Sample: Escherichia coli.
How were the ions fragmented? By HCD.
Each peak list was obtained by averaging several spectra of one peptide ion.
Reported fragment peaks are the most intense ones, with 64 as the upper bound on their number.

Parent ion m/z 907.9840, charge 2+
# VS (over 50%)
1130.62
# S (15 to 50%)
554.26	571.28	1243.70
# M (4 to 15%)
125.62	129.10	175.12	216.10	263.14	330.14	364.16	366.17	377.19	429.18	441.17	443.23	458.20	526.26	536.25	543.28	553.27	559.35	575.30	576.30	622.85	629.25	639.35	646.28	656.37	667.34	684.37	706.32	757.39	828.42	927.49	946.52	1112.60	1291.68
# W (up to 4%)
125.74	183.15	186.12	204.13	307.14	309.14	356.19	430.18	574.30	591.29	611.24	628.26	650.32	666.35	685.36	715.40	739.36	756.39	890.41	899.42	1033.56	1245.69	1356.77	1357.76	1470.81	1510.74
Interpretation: GASQNIIPSSTGAAK(cm)AVGK (0.90)
PTMs: carboxymethylation on K15
Formula: C76H131N23O28
Explained intensity: 25%
Backbone bonds with an ion: 5 of 18
Protein: Glyceraldehyde-3-phosphate dehydrogenase A (gapA, P0A9B2)
Position in protein: 199-217
Residues whose order the peaks leave open: G1-S3, Q4-N5, P8-V17, G18-K19
Identified fragments:
y1-18 129.10
y2-18 186.12
y2 204.13
b3 216.10
b5-17 441.17
b5 458.20
a6 543.28
b6-18 553.27
b6-17 554.26
b6 571.28
y13^2 622.85
a7 656.37
b7-18 666.35
b7-17 667.34
b7 684.37
b7 iso1 685.36
y14 1357.76